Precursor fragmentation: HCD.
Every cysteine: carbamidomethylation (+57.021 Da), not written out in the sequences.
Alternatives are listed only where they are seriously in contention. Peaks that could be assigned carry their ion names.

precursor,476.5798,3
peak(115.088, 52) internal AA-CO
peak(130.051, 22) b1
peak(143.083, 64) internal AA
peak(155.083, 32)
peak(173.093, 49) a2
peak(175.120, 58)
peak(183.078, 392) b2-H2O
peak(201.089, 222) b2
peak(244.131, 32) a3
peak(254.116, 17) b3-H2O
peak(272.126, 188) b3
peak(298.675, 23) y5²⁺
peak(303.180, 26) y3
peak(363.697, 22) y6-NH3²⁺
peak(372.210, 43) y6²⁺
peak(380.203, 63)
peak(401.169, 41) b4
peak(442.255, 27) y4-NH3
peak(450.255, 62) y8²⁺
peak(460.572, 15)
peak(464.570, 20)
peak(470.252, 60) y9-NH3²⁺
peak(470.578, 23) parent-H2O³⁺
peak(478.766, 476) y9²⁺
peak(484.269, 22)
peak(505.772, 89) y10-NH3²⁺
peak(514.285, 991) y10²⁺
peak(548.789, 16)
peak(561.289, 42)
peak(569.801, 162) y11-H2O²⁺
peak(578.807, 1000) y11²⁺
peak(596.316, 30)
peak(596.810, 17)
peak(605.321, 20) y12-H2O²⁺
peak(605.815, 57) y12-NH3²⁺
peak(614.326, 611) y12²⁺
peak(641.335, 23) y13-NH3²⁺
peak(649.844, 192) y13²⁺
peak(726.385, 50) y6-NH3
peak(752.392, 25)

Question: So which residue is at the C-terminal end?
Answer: G, glycine.

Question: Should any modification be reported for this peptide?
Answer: Yes. The peptide carries the following: acetylation on the N-terminus.

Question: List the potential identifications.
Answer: [Acetyl]-SAAEAGGVFHRARG (99%)

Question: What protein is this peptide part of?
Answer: Serine/threonine-protein phosphatase CPPED1 (CPPED1, Q9BRF8), residues 2 to 15.

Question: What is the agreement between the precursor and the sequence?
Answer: We calculate m/z 476.5761, so the error is +7.7 ppm.

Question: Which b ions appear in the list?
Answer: b1, b2, b3 and b4.

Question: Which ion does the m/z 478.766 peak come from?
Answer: Peak m/z 478.766 -> y9²⁺: the last 9 residues (GGVFHRARG), charge 2+.